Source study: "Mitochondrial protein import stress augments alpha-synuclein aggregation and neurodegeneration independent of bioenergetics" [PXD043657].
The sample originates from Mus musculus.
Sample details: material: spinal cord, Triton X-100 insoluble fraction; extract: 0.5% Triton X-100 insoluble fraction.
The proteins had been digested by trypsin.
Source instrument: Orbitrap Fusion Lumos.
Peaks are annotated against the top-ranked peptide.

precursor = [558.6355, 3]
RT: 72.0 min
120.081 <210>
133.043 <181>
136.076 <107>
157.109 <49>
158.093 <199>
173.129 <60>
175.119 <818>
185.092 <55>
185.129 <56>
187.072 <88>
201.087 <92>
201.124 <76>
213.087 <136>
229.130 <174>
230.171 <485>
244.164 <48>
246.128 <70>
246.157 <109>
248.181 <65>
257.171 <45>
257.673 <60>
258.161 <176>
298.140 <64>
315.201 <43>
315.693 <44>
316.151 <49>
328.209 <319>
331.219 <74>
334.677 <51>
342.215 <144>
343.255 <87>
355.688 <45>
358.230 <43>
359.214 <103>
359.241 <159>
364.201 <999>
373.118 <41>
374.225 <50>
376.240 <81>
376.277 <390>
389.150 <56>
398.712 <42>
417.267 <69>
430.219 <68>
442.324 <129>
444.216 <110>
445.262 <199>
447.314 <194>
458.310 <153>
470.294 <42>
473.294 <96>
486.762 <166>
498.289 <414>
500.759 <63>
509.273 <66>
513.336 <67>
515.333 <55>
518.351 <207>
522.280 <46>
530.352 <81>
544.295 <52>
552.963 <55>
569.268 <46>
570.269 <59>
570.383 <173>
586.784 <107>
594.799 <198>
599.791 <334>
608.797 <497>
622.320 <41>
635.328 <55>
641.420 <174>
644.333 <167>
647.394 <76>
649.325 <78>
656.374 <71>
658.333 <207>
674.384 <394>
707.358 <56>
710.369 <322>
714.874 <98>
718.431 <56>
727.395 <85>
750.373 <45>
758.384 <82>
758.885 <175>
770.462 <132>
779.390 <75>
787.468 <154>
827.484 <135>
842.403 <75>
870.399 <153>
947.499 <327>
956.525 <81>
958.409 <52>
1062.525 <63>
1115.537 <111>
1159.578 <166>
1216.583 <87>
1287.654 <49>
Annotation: 175.119 [y1] | 246.157 [y2] | 359.241 [y3] | 458.310 [y4] | 674.384 [y6] | 787.468 [y7] | 947.499 [y8] | 1062.525 [y9] | 1159.578 [y10] | 359.214 [b1] | 258.161 [b2^2] | 727.395 [b4] | 364.201 [b4^2] | 444.216 [b5^2] | 500.759 [b6^2] | 1115.537 [b7] | 1216.583 [b8] | 608.797 [b8^2] | 658.333 [b9^2] | 714.874 [b10^2] | 157.109 [y1-H2O] | 158.093 [y1-NH3] | 229.130 [y2-NH3] | 342.215 [y3-NH3] | 656.374 [y6-H2O] | 498.289 [b2-NH3] | 710.369 [b4-NH3] | 355.688 [b4-NH3^2] | 870.399 [b5-NH3] | 599.791 [b8-H2O^2] | 649.325 [b9-H2O^2] | 331.219 [a1] | 552.963 [prec-NH3^3] | 173.129 [internal TV-CO] | 185.092 [internal PD-CO] | 185.129 [internal LA] | 201.124 [internal TV] | 213.087 [internal PD] | 298.140 [internal DTV-H2O] | 316.151 [internal DTV] | 373.118 [internal PDC(cam)] | 389.150 [internal DC(cam)L] | 133.043 [immonium C(cam)] | 230.171 [intact tag]
Putative peptide: (tmt)-ERPDC(cam)LDTVLAR, almost certain
Molecular formula: C67[13C]4H121N20[15N]O23S; Calculated monoisotopic mass: 1672.8769 Da; Error: +4.6 ppm; Intensity explained: 60%; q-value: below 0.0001; Source protein: Vacuolar protein sorting-associated protein 18 homolog (Vps18, Q8R307); Protein's organism: Mus musculus; Precursor neutral mass: 1672.885 Da; Order not shown by the fragments: none
Looks chimeric with: (tmt)-IVQAEGEAEAAK(tmt)/3 at m/z 558.66, with 376.277 [y1] | 442.324 [b2] | 447.314 [y2] | 518.351 [y3] | 570.383 [b3] | 641.420 [b4] | 647.394 [y4] | 718.431 [y5] | 770.462 [b5] | 827.484 [b6] | 956.525 [b7]